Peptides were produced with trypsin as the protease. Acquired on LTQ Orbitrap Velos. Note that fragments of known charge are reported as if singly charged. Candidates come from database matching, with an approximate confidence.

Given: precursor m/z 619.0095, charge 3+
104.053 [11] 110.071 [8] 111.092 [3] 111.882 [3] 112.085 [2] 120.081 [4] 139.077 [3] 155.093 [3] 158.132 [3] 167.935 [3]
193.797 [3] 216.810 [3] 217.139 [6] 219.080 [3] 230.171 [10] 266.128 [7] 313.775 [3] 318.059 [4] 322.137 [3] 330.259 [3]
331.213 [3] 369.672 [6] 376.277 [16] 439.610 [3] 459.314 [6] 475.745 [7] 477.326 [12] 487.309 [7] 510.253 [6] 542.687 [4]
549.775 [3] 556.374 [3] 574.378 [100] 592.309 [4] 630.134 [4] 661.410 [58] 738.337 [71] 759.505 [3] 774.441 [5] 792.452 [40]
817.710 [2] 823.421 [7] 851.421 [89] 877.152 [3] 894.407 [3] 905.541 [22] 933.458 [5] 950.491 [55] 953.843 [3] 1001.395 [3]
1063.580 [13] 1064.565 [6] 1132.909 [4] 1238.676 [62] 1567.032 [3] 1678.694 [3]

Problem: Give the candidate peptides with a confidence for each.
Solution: HQLMGGNLVIMSPTK[TMT6plex] (confidence 0.99)

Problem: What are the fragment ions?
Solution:
  104.053 immonium M
  110.071 immonium H
  219.080 internal MS
  230.171 whole tag
  266.128 b(2)
  331.213 y(4)^2
  369.672 b(7)^2
  376.277 y(1)
  459.314 y(2)-18
  475.745 b(9)^2
  477.326 y(2)
  510.253 b(4)
  574.378 y(3)
  661.410 y(4)
  738.337 b(7)
  774.441 y(5)-18
  792.452 y(5)
  851.421 b(8)
  905.541 y(6)
  933.458 b(9)-17
  950.491 b(9)
  1063.580 b(10)